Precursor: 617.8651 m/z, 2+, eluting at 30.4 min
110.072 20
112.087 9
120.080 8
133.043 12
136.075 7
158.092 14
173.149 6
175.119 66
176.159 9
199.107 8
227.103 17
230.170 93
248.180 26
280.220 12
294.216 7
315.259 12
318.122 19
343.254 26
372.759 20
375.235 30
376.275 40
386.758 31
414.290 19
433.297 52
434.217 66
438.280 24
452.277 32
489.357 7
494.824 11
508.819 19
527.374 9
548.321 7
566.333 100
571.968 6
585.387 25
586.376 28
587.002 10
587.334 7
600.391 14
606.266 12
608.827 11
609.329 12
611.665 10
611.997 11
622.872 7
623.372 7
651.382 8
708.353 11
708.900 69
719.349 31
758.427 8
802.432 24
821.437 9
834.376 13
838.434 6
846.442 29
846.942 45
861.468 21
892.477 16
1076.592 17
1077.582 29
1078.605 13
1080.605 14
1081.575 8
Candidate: (tmt)-LALC(cam)DGK(tmt), probability 0.99
Formula: C48[13C]8H97N11[15N]2O15S
Monoisotopic mass: 1233.7157 Da
Mass error: -0.0 ppm
Matched intensity: 24%
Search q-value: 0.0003
Measured neutral mass: 1233.716 Da
What each peak is: 376.275 y1+, 433.297 y2+, 548.321 y3+, 708.353 y4+, 821.437 y5+, 892.477 y6+, 343.254 b1+, 414.290 b2+, 527.374 b3+, 802.432 b5+, 315.259 a1+, 133.043 imm C(cam), 230.170 intact tag

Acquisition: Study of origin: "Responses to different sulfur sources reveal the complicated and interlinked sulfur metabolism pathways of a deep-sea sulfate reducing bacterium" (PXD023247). The biological material was derived from Oceanidesulfovibrio marinus. Sample conditions: run type: fraction series; strain: CS1; material: cells. Digestion: trypsin. The spectra come from Q Exactive Plus, and fragmentation was by HCD.